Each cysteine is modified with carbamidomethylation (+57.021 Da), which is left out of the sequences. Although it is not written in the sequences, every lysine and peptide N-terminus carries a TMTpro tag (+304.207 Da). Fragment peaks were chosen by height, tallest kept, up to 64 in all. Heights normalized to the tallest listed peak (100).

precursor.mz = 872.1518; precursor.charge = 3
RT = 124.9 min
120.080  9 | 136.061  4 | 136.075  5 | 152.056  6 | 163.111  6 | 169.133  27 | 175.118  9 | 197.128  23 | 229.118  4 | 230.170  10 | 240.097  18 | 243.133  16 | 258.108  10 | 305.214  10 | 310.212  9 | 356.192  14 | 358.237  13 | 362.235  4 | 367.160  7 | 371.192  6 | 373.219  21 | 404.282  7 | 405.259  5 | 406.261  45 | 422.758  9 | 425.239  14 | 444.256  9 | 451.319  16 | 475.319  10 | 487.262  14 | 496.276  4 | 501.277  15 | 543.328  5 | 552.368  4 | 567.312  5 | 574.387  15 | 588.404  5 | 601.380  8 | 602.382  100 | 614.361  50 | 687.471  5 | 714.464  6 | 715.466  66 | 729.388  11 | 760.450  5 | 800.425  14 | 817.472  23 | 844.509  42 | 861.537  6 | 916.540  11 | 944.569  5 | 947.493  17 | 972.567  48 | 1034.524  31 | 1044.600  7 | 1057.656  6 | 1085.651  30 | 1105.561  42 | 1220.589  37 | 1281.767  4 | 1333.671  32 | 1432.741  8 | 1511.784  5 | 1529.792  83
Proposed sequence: TPVLEQLPVLDASFADLGAPTR (prob. 99%)
Modifications: only the fixed ones; Monoisotopic mass: 2613.4339 Da; Explained intensity: 83%; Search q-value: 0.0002; From protein: Collagen alpha-2(XI) chain (Col11a2, Q64739); Position in protein: 1702-1723; Organism: Mus musculus; Measured neutral mass: 2613.434 Da
Annotated peaks:
120.080  9 (imm F) | 136.061  4 (?) | 136.075  5 (?) | 152.056  6 (?) | 163.111  6 (?) | 169.133  27 (internal-PV-CO) | 175.118  9 (y1) | 197.128  23 (internal-PV) | 229.118  4 (internal-LD) | 230.170  10 (?) | 240.097  18 (internal-EQ-H2O) | 243.133  16 (internal-LE) | 258.108  10 (internal-EQ) | 305.214  10 (tag ion) | 310.212  9 (internal-PVL) | 356.192  14 (y3-NH3) | 358.237  13 (?) | 362.235  4 (?) | 367.160  7 (?) | 371.192  6 (internal-LEQ) | 373.219  21 (y3) | 404.282  7 (?) | 405.259  5 (?) | 406.261  45 (b1) | 422.758  9 (?) | 425.239  14 (internal-PVLD) | 444.256  9 (y4) | 451.319  16 (?) | 475.319  10 (a2) | 487.262  14 (?) | 496.276  4 (internal-PVLDA) | 501.277  15 (y5) | 543.328  5 (?) | 552.368  4 (?) | 567.312  5 (internal-PVLEQ) | 574.387  15 (a3) | 588.404  5 (?) | 601.380  8 (?) | 602.382  100 (b3) | 614.361  50 (y6) | 687.471  5 (a4) | 714.464  6 (?) | 715.466  66 (b4) | 729.388  11 (y7) | 760.450  5 (?) | 800.425  14 (y8) | 817.472  23 (?) | 844.509  42 (b5) | 861.537  6 (?) | 916.540  11 (?) | 944.569  5 (a6) | 947.493  17 (y9) | 972.567  48 (b6) | 1034.524  31 (y10) | 1044.600  7 (?) | 1057.656  6 (a7) | 1085.651  30 (b7) | 1105.561  42 (y11) | 1220.589  37 (y12) | 1281.767  4 (b9) | 1333.671  32 (y13) | 1432.741  8 (y14) | 1511.784  5 (y15-H2O) | 1529.792  83 (y15)

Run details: Organism of origin: Mus musculus. Conditions of this sample: material: chondrocytes; extract: phosphopeptide enriched (Fe-NTA); fraction: 08. Enzyme: trypsin. The experiment used Orbitrap Fusion Lumos as its mass spectrometer.